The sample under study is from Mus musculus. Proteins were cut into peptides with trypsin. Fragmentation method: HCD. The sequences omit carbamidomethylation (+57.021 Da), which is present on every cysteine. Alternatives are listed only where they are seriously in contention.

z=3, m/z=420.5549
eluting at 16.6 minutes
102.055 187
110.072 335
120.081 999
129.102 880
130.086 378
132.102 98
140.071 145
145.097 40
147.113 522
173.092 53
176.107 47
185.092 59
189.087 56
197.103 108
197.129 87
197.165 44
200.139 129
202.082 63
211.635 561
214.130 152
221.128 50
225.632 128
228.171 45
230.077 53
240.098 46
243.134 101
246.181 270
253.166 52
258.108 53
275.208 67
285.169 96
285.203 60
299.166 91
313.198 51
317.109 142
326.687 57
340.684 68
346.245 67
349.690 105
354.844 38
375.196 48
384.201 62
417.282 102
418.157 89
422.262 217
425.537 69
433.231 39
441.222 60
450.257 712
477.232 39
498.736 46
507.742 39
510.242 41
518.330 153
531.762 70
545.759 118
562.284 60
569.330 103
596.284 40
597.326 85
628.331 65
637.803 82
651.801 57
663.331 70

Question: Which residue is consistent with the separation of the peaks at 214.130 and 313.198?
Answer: They sit 99.068 apart, and that matches valine (V) (residue mass 99.068).

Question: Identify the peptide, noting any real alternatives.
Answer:
#1 GRVHFTSNDVK	confident

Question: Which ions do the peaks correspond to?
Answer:
120.081,imm F
129.102,y1-H2O
450.257,b4
147.113,y1
130.086,y1-NH3
110.072,imm H
246.181,y2
422.262,a4
214.130,b2
317.109,int(SND)
225.632,b4 2+
197.103,b2-NH3
349.690,b6 2+
569.330,a5
299.166,b5 2+
418.157,int(TSND)
597.326,b5
663.331,y6
340.684,b6-H2O 2+
202.082,int(SN)
384.201,b7-H2O 2+
285.203,a3
562.284,y5
441.222,b8-H2O 2+
189.087,int(TS)
230.077,int(ND)
313.198,b3
498.736,b9-H2O 2+
228.171,y2-H2O
433.231,b4-NH3
507.742,b9 2+

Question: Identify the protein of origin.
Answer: Coxsackievirus and adenovirus receptor homolog (Cxadr, P97792), residues 89 to 99.